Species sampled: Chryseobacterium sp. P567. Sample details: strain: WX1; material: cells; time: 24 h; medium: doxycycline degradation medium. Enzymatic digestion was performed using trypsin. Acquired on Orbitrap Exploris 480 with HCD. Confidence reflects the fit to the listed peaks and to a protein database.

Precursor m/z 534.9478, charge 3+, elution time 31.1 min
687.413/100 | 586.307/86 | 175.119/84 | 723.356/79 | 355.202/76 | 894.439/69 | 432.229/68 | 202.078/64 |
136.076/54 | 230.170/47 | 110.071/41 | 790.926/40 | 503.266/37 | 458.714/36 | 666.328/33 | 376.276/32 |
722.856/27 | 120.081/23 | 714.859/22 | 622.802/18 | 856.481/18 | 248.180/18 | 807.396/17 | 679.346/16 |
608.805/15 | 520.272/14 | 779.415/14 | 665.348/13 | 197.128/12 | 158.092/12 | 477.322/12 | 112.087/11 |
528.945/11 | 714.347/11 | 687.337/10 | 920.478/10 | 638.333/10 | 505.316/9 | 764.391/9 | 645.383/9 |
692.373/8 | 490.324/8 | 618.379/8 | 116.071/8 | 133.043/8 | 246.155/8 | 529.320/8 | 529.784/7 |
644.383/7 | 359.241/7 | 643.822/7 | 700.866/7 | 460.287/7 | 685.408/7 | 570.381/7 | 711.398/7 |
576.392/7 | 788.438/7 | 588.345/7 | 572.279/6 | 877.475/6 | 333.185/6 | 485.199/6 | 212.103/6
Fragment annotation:
112.087 → imm R-NH3
136.076 → imm Y
158.092 → y(1)-NH3
175.119 → y(1)
230.170 → intact tag
246.155 → y(2)
359.241 → y(3)
432.229 → b(2)
460.287 → y(4)
485.199 → internal AYLD(+21.98)
503.266 → b(3)
528.945 → precursor-H2O^3
586.307 → y(10)^2
588.345 → y(5)
638.333 → a(4)
643.822 → y(11)^2
666.328 → b(4)
687.413 → y(6)
779.415 → b(5)
807.396 → y(7)-NH3
920.478 → y(8)-NH3
Match: (+229.16)-SDAYLDVQTIAR with a sodium ion in place of a proton (+21.982 Da) (unlocalised) - 90%
Precursor neutral mass: 1601.822 Da